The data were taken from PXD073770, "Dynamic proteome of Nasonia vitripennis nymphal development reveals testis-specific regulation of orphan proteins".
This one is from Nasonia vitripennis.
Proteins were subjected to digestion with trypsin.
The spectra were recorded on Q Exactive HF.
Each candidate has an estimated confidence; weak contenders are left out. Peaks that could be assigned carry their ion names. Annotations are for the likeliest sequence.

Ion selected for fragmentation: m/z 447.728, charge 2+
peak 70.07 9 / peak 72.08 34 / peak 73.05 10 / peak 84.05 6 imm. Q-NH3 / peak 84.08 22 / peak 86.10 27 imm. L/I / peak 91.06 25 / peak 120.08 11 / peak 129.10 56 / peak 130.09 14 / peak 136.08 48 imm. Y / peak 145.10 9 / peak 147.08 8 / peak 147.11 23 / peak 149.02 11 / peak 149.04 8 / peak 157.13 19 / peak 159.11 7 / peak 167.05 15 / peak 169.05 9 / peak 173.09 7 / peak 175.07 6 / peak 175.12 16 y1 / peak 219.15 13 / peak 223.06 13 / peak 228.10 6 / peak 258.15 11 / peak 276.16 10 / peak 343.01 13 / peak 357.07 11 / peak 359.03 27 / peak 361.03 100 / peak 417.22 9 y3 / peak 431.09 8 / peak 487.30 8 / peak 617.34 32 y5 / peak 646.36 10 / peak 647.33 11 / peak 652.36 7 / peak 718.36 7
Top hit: YNSINQR
Estimated confidence: 85%
Could also be: something else [15%]
Modified residues: none | Molecular formula: C37H59N13O13 | Intensity explained: 20% | Protein match: Uncharacterized protein (A0A7M7IUA6) | Neutral mass: 893.441 Da | Stretches of unproven order: Y1-N2, S3-I4, N5-Q6